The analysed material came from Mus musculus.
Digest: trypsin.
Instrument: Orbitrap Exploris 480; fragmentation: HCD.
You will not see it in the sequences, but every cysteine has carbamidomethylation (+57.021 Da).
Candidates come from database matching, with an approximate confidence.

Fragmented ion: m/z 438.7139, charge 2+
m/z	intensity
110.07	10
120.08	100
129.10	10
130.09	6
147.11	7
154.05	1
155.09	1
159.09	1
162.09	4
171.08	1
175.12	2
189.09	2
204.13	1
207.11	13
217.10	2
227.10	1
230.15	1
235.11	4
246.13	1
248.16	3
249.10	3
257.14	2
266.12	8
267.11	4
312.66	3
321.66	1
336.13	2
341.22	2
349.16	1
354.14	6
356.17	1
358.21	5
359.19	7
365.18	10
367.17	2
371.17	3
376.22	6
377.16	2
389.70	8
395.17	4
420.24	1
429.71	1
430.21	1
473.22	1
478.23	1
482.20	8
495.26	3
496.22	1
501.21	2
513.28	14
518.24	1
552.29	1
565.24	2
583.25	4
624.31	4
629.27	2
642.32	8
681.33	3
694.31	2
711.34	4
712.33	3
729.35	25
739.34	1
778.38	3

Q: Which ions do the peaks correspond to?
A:
147.11	y(1)
248.16	y(2)
376.22	y(3)
513.28	y(4)
257.14	y(4)++
642.32	y(5)
321.66	y(5)++
729.35	y(6)
365.18	y(6)++
235.11	b(2)
501.21	b(4)
629.27	b(5)
129.10	y(1)-H2O
130.09	y(1)-NH3
230.15	y(2)-H2O
358.21	y(3)-H2O
359.19	y(3)-NH3
495.26	y(4)-H2O
624.31	y(5)-H2O
312.66	y(5)-H2O++
711.34	y(6)-H2O
712.33	y(6)-NH3
356.17	y(6)-H2O++
217.10	b(2)-H2O
207.11	a(2)
473.22	a(4)
429.71	precursor-H2O++
249.10	int. EH-H2O
266.12	int. HQ
267.11	int. EH
336.13	int. SEH-H2O
349.16	int. HQT-H2O
354.14	int. SEH
367.17	int. HQT
377.16	int. EHQ-H2O
395.17	int. EHQ
482.20	int. SEHQ
496.22	int. EHQT
110.07	imm. H
120.08	imm. F
430.21	precursor-H2O++ M+1

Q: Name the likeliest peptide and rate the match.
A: {"FSEHQTK": "near certain, 99%"}